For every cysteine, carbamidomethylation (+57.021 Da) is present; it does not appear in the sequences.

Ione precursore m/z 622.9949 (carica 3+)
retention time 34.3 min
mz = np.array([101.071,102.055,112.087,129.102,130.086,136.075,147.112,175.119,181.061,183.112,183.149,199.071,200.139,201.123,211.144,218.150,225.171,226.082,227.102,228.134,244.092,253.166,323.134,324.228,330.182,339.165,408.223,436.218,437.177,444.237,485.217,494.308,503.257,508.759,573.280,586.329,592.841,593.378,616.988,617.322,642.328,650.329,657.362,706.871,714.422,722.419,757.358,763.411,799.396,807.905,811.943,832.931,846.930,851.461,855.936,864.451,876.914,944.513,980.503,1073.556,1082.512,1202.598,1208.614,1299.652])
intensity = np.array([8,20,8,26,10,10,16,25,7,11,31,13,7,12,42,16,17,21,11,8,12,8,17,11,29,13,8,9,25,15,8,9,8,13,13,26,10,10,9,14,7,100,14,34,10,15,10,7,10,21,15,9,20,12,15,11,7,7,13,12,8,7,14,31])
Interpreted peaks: none
ID: unknown
Precursor neutral mass: 1865.963 Da

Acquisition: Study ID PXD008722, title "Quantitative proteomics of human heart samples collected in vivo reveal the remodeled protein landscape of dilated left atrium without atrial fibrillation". The sample was prepared from Homo sapiens. Sample details: material: right atrium biopsy; clinical group: mitral valve regurgitation; fraction: 11. Proteins were subjected to digestion with trypsin. Acquisition details: instrument Q Exactive, fragmentation HCD.